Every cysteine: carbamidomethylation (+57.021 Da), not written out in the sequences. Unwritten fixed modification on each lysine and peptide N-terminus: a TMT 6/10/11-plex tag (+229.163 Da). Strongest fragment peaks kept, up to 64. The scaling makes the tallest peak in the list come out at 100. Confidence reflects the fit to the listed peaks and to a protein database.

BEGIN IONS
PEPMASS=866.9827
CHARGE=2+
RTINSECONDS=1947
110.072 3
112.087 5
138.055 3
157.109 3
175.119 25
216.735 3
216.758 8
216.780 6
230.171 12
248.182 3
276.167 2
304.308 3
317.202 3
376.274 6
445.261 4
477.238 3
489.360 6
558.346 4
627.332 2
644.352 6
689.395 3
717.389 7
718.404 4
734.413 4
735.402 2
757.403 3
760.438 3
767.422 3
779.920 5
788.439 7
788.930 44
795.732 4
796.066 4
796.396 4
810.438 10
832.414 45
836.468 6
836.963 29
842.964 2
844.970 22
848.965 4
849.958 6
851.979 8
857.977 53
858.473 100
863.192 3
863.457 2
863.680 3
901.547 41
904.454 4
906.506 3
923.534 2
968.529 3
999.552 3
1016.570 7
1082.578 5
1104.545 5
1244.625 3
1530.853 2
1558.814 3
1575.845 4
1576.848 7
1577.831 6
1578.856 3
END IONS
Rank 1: none found

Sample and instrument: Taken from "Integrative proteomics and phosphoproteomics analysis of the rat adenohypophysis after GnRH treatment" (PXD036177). The biological material was derived from Rattus norvegicus. Experimental condition: material: adenohypophysis; multiplexed conditions: negative control and GnRH (gonadorelin) treated. The digest was prepared with trypsin. The spectra come from Q Exactive HF, and fragmentation was by HCD.